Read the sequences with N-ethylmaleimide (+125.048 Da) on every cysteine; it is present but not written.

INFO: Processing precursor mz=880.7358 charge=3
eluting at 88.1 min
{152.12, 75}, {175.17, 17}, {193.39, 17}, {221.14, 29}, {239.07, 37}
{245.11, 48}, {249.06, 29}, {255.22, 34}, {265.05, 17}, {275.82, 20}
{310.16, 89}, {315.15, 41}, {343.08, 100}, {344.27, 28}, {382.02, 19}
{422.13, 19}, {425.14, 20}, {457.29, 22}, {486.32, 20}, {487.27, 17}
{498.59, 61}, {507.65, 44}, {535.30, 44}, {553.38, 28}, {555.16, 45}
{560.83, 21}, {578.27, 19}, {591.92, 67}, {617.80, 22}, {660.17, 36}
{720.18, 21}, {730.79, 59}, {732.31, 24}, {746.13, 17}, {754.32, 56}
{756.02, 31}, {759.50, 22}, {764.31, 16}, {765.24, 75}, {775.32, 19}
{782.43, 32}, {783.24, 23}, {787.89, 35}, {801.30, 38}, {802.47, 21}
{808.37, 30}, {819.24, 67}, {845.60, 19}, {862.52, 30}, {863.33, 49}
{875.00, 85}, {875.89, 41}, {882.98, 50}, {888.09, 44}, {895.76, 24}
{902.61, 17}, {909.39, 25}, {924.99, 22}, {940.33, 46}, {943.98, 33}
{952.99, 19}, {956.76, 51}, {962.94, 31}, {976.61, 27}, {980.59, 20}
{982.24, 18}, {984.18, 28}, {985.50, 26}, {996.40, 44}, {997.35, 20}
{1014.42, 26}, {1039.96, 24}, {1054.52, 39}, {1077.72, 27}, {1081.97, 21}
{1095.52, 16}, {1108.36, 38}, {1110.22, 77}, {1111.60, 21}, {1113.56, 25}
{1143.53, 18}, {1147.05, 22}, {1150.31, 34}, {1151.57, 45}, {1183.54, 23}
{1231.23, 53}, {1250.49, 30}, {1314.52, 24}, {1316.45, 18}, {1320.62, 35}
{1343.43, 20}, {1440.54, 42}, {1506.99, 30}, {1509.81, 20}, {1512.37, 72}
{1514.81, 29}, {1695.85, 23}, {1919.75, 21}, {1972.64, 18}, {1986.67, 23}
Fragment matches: {"y2": 310.16, "y6": 754.32, "y12": 1440.54, "y18^2": 1039.96, "y21^2": 1231.23, "b2": 343.08, "b8": 1014.42, "b8^2": 507.65, "b9": 1113.56, "b11": 1314.52, "b16^2": 943.98, "b3-18": 382.02, "b5-17": 660.17, "b7-18": 909.39, "a1": 152.12, "a2": 315.15, "b6 or y13^2": 764.31, "precursor-18^3": 875.00}
What it could be: {"[Acetyl]-HYGYNSYSVSNSEKDIMAEIYK": 0.50, "another sequence or form": 0.50}
Neutral mass: 2639.186 Da

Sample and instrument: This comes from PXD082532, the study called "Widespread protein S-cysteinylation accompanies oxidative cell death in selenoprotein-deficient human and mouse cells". The study's record names Homo sapiens and Mus musculus. Sample conditions: extract: in-gel tryptic digest. Protein digestion was performed with trypsin. Fragmentation: HCD; instrument: Orbitrap Fusion Lumos. Fragment m/z values are accurate only to about 0.5.